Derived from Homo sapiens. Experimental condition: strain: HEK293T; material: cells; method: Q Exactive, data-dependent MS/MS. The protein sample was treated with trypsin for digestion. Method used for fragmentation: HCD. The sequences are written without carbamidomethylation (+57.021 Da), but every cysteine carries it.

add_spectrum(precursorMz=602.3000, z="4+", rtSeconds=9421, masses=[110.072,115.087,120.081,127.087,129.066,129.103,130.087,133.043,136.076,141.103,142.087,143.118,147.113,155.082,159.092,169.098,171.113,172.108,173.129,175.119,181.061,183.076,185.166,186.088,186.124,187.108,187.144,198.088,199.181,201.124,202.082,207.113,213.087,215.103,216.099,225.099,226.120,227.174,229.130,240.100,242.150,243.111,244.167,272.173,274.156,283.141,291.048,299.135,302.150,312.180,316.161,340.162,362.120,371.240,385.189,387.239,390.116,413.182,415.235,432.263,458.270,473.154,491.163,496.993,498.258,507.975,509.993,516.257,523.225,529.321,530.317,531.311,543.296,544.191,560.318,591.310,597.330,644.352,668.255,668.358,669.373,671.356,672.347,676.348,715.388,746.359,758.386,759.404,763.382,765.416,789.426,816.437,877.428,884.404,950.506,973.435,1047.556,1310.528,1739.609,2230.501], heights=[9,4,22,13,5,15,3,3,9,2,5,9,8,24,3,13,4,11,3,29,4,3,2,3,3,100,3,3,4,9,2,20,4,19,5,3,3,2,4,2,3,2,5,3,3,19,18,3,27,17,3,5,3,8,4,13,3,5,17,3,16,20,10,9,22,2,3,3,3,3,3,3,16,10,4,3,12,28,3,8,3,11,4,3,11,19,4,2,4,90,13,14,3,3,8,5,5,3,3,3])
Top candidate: DVPGFLQQSQNSGPGQPAVWHR isolated at M+1 0.85
Modifications: none | Molecular formula: C106H157N33O32 | Calculated monoisotopic mass: 2404.1672 Da | Cleavages seen: 9 of 21 | From protein: 26S proteasome non-ATPase regulatory subunit 13 (PSMD13, Q9UNM6) | Protein positions: 3-24 | Taxon: Homo sapiens | Observed mass: 2405.171 Da (M+1 peak)
Assigned peaks: {"Imm-H": 110.072, "Imm-F": 120.081, "Imm-W": 159.092, "y1": 175.119, "a2": 187.108, "b2": 215.103, "int. PGQ": 283.141, "int. SGPG": 299.135, "int. PGF": 302.150, "y2": 312.180, "int. GPGQ": 340.162, "int. PGFL": 415.235, "y3": 498.258, "int. PGFLQ": 543.296, "y4": 597.330, "y5": 668.358, "int. PGFLQQ": 671.356, "y6": 765.416, "y8": 950.506, "y9": 1047.556}